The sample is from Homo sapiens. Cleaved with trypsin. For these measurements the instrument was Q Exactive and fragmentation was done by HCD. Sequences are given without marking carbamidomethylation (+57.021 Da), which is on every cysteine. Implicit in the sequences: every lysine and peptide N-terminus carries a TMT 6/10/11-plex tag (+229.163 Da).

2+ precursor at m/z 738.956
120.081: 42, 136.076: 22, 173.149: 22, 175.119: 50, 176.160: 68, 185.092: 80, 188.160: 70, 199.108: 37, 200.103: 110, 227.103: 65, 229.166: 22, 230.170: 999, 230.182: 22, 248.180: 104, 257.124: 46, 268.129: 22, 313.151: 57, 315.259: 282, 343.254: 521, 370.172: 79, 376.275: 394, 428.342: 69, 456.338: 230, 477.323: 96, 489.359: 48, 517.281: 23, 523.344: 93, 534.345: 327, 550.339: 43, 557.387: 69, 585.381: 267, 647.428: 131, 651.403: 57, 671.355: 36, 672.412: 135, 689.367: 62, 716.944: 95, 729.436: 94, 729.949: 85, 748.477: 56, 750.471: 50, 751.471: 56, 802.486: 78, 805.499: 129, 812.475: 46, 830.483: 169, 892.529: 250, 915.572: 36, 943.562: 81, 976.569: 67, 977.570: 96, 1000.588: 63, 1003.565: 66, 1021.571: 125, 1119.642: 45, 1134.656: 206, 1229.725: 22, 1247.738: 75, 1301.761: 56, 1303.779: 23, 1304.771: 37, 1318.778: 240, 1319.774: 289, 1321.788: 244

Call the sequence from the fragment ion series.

The precursor at m/z 738.956 with charge 2+ has a neutral mass of 1475.897 Da.

y series, read from the C-terminus, starting from water plus a proton (19.018):
y1 376.275: +357.257 = K(+229.16)
y2 477.323: +101.048 = T
y3 534.345: +57.022 = G
y4 647.428: +113.083 = L/I
y5 748.477: +101.049 = T
y6 805.499: +57.022 = G
y7 892.529: +87.030 = S
y8 1021.571: +129.042 = E
y9 1134.656: +113.085 = L/I
The whole peptide (MH+) lies 342.25 above the last y ion, matching L/I with the terminal +229.16

b ions: N-terminus first, starting mass one proton (1.007):
b1 343.254: +342.247 = L/I with the terminal +229.16
b2 456.338: +113.084 = L/I
b3 585.381: +129.043 = E
b4 672.412: +87.031 = S
b5 729.436: +57.024 = G
b6 830.483: +101.047 = T
b7 943.562: +113.079 = L/I
b8 1000.588: +57.026 = G
(MH+ - H2O) less the final b ion: 458.31 = maybe K(+229.16) + T; order not shown

Matched peptide: LLESGTLGTK. Calculated mass: 1475.896 Da. Telling L from I takes more than these masses.

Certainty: confident, 99%
Labelled peaks: 230.170: tag ion | 315.259: a1 | 343.254: b1 | 376.275: y1 | 428.342: a2 | 456.338: b2 | 477.323: y2 | 534.345: y3 | 557.387: a3 | 585.381: b3 | 647.428: y4 | 672.412: b4 | 729.436: b5 | 729.949: p-H2O++ | 748.477: y5 | 802.486: a6 | 805.499: y6 | 812.475: b6-H2O | 830.483: b6 | 892.529: y7 | 915.572: a7 | 943.562: b7 | 1000.588: b8 | 1003.565: y8-H2O | 1021.571: y8 | 1134.656: y9